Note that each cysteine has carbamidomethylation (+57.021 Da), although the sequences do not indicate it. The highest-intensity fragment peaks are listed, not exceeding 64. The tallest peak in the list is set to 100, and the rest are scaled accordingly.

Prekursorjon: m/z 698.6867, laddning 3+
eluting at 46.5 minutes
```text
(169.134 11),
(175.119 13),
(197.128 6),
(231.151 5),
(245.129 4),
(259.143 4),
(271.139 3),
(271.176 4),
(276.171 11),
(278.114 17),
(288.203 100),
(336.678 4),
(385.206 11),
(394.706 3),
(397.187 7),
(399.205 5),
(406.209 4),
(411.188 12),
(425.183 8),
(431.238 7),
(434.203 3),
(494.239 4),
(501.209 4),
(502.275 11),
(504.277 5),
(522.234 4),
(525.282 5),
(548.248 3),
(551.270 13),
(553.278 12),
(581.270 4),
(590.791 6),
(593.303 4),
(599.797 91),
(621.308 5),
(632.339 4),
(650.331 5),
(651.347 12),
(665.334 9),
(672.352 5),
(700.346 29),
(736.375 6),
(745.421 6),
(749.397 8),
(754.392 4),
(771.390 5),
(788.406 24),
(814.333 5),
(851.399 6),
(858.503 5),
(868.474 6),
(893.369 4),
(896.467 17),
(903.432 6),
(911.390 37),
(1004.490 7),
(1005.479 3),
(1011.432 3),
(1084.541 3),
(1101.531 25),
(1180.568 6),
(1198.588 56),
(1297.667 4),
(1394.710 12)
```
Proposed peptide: FKGGYFPVPPTDHFTDLR
How sure: high, 99%
Modified residues: none; Formula: C100H140N24O26; Calculated mass: 2093.0371 Da; Intensity explained: 74%; Bond coverage: 12 of 17; Protein's organism: Frankia alni; Precursor neutral mass: 2093.038 Da; Order taken from the database: F1-K2, G3-Y5, P10-T11, T15-D16
Fragment ions: 175.12 is y1 | 288.20 is y2 | 504.28 is y4 | 651.35 is y5 | 788.41 is y6 | 394.71 is y6(2+) | 903.43 is y7 | 1101.53 is y9 | 551.27 is y9(2+) | 1198.59 is y10 | 599.80 is y10(2+) | 1394.71 is y12 | 771.39 is y13(2+) | 276.17 is b2 | 553.28 is b5 | 700.35 is b6 | 399.21 is b7(2+) | 896.47 is b8 | 271.18 is y2-NH3 | 1180.57 is y10-H2O | 590.79 is y10-H2O(2+) | 259.14 is b2-NH3 | 525.28 is a5 | 672.35 is a6 | 868.47 is a8 | 169.13 is internal PV-CO | 197.13 is internal PV | 245.13 is internal FP | 278.11 is internal GGY | 406.21 is internal KGGY | 411.19 is internal PPTD | 425.18 is internal GGYF | 501.21 is internal TDHF | 548.25 is internal PPTDH

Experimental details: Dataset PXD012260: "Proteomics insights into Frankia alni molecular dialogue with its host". The sample under study is from Frankia alni ACN14a. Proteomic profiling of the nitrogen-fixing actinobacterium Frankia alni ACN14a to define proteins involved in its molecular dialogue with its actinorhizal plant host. Conditions of this sample: strain: ACN14a. Digestion enzyme: trypsin. Acquired on Q Exactive.